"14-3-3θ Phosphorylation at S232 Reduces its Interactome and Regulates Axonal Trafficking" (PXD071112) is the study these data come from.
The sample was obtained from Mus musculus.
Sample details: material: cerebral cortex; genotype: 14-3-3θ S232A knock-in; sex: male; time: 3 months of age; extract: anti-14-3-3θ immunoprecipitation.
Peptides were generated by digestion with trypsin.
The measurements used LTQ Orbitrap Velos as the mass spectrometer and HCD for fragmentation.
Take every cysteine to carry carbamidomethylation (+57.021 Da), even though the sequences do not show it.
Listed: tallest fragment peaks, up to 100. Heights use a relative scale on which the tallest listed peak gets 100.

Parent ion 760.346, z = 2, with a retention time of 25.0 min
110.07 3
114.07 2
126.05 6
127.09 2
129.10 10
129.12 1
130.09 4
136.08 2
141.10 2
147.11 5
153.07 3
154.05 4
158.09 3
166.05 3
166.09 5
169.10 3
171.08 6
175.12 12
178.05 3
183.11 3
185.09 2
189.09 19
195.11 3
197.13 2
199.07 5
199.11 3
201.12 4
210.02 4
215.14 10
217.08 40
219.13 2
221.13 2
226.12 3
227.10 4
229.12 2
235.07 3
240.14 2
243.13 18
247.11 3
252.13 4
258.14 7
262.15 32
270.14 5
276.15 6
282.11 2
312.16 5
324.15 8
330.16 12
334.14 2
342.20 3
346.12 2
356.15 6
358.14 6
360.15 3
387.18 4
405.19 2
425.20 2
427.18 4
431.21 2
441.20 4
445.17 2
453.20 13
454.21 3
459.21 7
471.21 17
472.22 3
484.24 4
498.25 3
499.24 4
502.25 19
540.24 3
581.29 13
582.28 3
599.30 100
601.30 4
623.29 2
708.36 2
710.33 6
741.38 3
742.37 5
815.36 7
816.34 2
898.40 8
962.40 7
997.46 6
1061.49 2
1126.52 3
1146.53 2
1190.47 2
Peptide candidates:
1. SEIEVM(ox)SEPPEEK: 99%
Formula: C63H102N14O27S; Theoretical neutral mass: 1518.6760 Da; Share of listed intensity explained: 62%; Cleavages seen: 8 of 12; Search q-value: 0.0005; Protein match: SLIT-ROBO Rho GTPase-activating protein 2 (Srgap2, Q91Z67); Residues: 799-811; Organism: Mus musculus; Residues the ladder does not order: S1-E2, M6-E8, P10-E11
Peak annotations:
- y1-H2O, 129.10
- y1-NH3, 130.09
- y1, 147.11
- a2, 189.09
- int. PP, 195.11
- b2-H2O, 199.07
- int. EP-CO, 199.11
- int. EV-CO, 201.12
- int. EI-CO, 215.14
- b2, 217.08
- int. EP, 227.10
- int. EV, 229.12
- int. M(ox)S, 235.07
- int. EI, 243.13
- int. VM(ox), 247.11
- y2-H2O, 258.14
- y2, 276.15
- b3-H2O, 312.16
- int. EPP, 324.15
- b3, 330.16
- int. VM(ox)S, 334.14
- int. IEV, 342.20
- int. PEE, 356.15
- y3-H2O, 387.18
- a4, 431.21
- b4-H2O, 441.20
- int. EPPE, 453.20
- b4, 459.21
- y4-H2O, 484.24
- y4, 502.25
- y5-H2O, 581.29
- y5-NH3, 582.28
- y5, 599.30
- y6-H2O, 710.33
- y8, 962.40
- y9, 1061.49
- y10-CH4SO, 1126.52